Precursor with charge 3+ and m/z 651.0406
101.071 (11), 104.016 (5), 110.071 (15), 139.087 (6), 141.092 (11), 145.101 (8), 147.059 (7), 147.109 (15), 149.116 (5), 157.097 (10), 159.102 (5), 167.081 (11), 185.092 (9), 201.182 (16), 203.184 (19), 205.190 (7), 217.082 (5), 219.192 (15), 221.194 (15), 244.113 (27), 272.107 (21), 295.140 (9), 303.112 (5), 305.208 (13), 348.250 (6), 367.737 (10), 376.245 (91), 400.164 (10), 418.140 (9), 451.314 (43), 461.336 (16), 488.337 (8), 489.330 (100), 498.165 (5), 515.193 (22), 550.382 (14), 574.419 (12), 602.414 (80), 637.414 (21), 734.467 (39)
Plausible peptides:
- [iTRAQ8plex]-AILPC[Propionamide]QDTPSVK[iTRAQ8plex] - moderate, 70%
Fragment assignments:
imm(Q) 101.071
int PS-28 157.097
int PS-18 167.081
int PS 185.092
int DT 217.082
int PC[Propionamide] 272.107
int C[Propionamide]Q 303.112
cleaved tag 305.208
a1 348.250
y4^2 367.737
b1 376.245
int PC[Propionamide]Q 400.164
y1 451.314
a2 461.336
b2 489.330
y2 550.382
a3 574.419
b3 602.414
y3 637.414
y4 734.467

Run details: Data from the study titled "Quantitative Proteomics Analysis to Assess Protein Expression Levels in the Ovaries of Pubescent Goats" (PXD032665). Species sampled: Capra hircus. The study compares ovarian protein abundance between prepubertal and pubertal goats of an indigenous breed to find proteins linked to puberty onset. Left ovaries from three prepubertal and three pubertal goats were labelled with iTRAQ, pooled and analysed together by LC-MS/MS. For digestion, trypsin was used. The measurements were made on Q Exactive HF.